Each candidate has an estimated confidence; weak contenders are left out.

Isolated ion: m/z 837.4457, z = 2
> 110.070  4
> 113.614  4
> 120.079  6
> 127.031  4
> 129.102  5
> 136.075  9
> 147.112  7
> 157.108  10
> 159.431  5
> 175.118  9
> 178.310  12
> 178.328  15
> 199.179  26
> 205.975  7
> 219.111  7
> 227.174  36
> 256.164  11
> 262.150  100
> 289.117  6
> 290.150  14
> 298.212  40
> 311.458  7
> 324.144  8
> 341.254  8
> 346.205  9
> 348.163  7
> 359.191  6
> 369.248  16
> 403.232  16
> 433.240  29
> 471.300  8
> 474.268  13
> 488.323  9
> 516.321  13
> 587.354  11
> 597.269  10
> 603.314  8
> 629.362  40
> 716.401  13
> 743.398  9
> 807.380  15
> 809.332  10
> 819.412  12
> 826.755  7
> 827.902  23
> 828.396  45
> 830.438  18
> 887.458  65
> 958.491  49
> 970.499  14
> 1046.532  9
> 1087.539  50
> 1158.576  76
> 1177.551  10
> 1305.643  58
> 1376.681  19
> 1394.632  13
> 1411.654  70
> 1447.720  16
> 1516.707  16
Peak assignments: 147.112: y1; 346.205: y3; 433.240: y4; 629.362: y6; 743.398: y7; 830.438: y8; 887.458: y9; 958.491: y10; 1087.539: y11; 1158.576: y12; 1305.643: y13; 1376.681: y14; 1447.720: y15; 227.174: b2; 298.212: b3; 369.248: b4; 516.321: b5; 587.354: b6; 716.401: b7; 129.102: y1-18; 199.179: a2; 341.254: a4; 488.323: a5; 219.111: int AF; 256.164: int LAA; 290.150: int AAF; 403.232: int LAAF; 120.079: imm(F)
Candidate peptides:
1. ILAAFAEAGSNPVSAQK	0.99
PTMs: none | Theoretical neutral mass: 1672.8784 Da | Precursor error: -0.9 ppm | Matched intensity: 58% | Bonds covered: 13 of 16 | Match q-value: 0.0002 | From protein: protein O-GlcNAc transferase (FGENESH: predicted gene_9.446, A0A0K3CHU9) | Protein positions: 989-1005 | Measured neutral mass: 1672.877 Da | Stretches of unproven order: P12-V13, A15-Q16

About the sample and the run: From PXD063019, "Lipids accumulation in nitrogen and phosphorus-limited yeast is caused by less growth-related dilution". The study's record names Yarrowia lipolytica and Rhodotorula toruloides. The sample: strain: IFO0880; material: cells; method: label-free data-dependent acquisition, Orbitrap Fusion Lumos. The digesting enzyme was trypsin. The method of fragmentation was HCD.